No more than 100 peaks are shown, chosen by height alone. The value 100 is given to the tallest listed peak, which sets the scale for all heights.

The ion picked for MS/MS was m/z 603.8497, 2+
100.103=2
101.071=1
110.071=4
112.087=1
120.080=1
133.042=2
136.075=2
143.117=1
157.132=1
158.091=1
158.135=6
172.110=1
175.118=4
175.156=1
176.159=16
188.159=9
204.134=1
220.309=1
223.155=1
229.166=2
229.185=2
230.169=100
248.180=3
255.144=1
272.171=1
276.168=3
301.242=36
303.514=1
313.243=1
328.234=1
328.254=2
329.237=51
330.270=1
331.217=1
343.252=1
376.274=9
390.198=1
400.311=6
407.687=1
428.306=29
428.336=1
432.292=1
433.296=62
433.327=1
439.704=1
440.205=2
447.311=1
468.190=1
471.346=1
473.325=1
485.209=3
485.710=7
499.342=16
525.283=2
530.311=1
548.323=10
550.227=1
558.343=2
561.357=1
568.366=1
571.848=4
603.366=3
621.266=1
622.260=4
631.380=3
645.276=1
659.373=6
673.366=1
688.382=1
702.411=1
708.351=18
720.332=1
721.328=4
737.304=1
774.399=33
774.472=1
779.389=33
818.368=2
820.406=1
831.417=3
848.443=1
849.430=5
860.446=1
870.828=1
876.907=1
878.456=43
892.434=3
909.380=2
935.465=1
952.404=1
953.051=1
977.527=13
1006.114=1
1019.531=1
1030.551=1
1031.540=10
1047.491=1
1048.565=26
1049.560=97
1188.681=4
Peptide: (+229.16)-VVAC(+57.02)DGK(+229.16)
Chance of being right: 99%
Next best: none found
Modified residues: a TMT 6/10/11-plex tag on the N-terminus, carbamidomethylation on C4 and a TMT 6/10/11-plex tag on K7; Chemical formula: C46[13C]8H93N11[15N]2O15S; Calculated mass: 1205.6844 Da; Share of listed intensity explained: 61%; Protein's organism: Nematostella vectensis; Measured neutral mass: 1205.685 Da; Stretches of unproven order: none
Annotation: 376.27 (y1) | 433.30 (y2) | 548.32 (y3) | 708.35 (y4) | 779.39 (y5) | 390.20 (y5++) | 878.46 (y6) | 329.24 (b1) | 428.31 (b2) | 499.34 (b3) | 659.37 (b4) | 774.40 (b5) | 831.42 (b6) | 530.31 (y3-H2O) | 860.45 (y6-H2O) | 301.24 (a1) | 400.31 (a2) | 471.35 (a3) | 631.38 (a4) | 133.04 (immonium C(cam)) | 230.17 (tag ion)

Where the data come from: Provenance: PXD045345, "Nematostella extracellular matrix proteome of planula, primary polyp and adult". Derived from Nematostella vectensis. Sample conditions: material: decellularized mesoglea (extracellular matrix). Protease: trypsin. Data acquired on Q Exactive.